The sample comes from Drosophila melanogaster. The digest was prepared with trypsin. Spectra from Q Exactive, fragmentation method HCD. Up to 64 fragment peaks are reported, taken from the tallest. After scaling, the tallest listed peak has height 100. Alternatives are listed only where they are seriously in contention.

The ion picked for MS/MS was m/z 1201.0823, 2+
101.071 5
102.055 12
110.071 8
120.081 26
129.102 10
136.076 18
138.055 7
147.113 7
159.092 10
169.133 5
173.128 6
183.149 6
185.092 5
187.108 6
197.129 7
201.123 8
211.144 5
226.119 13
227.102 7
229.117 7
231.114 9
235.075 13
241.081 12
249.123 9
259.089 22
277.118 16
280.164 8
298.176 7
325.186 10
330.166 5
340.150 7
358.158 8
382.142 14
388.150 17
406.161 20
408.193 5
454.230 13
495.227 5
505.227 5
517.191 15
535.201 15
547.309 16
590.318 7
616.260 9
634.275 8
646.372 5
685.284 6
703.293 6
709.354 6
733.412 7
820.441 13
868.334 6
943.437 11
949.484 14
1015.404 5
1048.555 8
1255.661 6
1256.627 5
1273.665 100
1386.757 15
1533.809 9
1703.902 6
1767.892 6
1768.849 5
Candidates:
1) EFEEVSM[+15.9949]FLPQVESSVTDLAK, 99%
Mods: oxidation on M7
Formula: C106H165N23O38S
Theoretical neutral mass: 2400.1407 Da
Mass error: +3.9 ppm
Backbone bonds with an ion: 14 of 20
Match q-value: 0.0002
Protein: Nucleolar protein 56 (Nop56, Q8IGT5)
Location: 21-41
Order not shown by the fragments: E1-F2, S6-M7, P10-Q11, T17-A20
Fragment assignments: y(12) = 1273.665 | imm(F) = 120.081 | b(3) = 406.161 | b(3)-H2O = 388.150 | b(2) = 277.118 | y(5) = 547.309 | y(13) = 1386.757 | b(4) = 535.201 | b(4)-H2O = 517.191 | SM[+15.9949]F internal = 382.142 | y(9) = 949.484 | PQ internal = 226.119 | SM[+15.9949] internal = 235.075 | PQVE internal = 454.230 | y(8) = 820.441 | a(1) = 102.055 | y(1)-H2O = 129.102 | PQV internal = 325.186 | a(2) = 249.123 | b(5)-H2O = 616.260 | y(14) = 1533.809 | y(10) = 1048.555 | b(5) = 634.275 | EEV internal = 358.158 | y(2)-NH3 = 201.123 | EV internal = 229.117 | y(7) = 733.412 | y(1) = 147.113 | EEV-H2O internal = 340.150 | y(16) = 1767.892 | y(12)-H2O = 1255.661 | b(7) = 868.334 | b(6)-H2O = 703.293 | LP-CO internal = 183.149 | VS internal = 187.108 | imm(Q) = 101.071 | y(12)-NH3 = 1256.627 | y(6) = 646.372 | b(8) = 1015.404 | M[+15.9949]FL internal = 408.193 | LP internal = 211.144 | FEEV internal = 505.227 | TDL internal = 330.166 | SM[+15.9949]FL internal = 495.227